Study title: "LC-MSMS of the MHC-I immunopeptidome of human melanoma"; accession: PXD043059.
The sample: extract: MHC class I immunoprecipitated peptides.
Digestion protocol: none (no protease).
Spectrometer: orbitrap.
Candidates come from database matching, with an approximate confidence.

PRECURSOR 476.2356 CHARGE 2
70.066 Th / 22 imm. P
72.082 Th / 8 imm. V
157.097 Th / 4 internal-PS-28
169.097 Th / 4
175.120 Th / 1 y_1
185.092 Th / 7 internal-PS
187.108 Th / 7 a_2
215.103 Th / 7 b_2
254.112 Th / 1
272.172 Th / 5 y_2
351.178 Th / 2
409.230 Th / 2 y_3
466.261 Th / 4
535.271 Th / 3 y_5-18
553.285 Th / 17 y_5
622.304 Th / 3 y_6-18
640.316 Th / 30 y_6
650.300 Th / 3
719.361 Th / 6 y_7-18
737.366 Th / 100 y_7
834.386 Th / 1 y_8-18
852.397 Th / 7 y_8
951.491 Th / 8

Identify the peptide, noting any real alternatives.
VDPSSGHPR
Confidence: firm
Other contenders: none found

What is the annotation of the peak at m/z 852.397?
m/z 852.397 is identified as y_8, representing the last 8 residues (DPSSGHPR), charge 1+.

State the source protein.
Cilia- and flagella-associated protein 97 (CFAP97, Q9P2B7), residues 511 to 519.

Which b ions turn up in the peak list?
b2.

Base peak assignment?
m/z 737.366 is due to y_7, that is, the last 7 residues (PSSGHPR), charge 1+.